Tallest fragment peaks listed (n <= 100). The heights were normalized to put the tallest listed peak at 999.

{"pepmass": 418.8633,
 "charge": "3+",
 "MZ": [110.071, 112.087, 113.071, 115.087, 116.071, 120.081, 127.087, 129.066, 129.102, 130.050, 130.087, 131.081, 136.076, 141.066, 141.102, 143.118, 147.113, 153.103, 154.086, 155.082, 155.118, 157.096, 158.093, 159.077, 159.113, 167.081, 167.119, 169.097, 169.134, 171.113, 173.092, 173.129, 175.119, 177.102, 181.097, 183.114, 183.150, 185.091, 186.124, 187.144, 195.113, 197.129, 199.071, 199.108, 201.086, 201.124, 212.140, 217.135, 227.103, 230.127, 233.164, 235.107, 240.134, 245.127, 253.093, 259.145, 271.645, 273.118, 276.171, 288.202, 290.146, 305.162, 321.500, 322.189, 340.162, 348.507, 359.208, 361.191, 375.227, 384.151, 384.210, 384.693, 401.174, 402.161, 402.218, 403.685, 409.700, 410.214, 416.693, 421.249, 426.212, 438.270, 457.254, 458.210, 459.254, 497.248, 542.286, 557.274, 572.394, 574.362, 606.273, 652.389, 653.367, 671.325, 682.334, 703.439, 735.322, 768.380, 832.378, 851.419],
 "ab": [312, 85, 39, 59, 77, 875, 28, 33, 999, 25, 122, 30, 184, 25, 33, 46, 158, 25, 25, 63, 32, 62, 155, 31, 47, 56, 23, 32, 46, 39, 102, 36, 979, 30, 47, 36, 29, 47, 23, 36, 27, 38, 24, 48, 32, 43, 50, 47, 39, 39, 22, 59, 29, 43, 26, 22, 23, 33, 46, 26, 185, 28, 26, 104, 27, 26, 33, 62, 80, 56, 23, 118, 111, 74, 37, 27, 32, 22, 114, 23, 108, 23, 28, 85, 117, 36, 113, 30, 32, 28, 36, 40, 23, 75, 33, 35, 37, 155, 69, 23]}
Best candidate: FKM[+15.9949]PEM[+15.9949]HFR, probability 99%
Monoisotopic mass: 1253.5685 Da; Mass error: -0.4 ppm; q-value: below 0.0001; Source protein: Neuroblast differentiation-associated protein AHNAK (AHNAK, Q09666); Protein positions: 1055-1063; Organism: Homo sapiens
Fragment assignments:
- 175.119: y(1) +R
- 322.189: y(2) +F
- 230.127: y(3)++ +H
- 735.322: y(5) +EM[+15.9949]
- 832.378: y(6) +P
- 416.693: y(6)++
- 276.171: b(2) +FK
- 158.093: y(1)-NH3
- 305.162: y(2)-NH3
- 542.286: y(4)-CH4SO
- 671.325: y(5)-CH4SO
- 768.380: y(6)-CH4SO
- 384.693: y(6)-CH4SO++
- 259.145: b(2)-NH3
- 359.208: b(3)-CH4SO
- 110.071: imm(H)
- 112.087: imm(R-NH3)
- 120.081: imm(F)

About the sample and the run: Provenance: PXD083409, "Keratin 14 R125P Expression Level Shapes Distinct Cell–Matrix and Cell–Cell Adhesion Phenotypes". Sampled organism(s): Homo sapiens. Digested with trypsin. Tandem mass spectra were obtained on Q Exactive HF.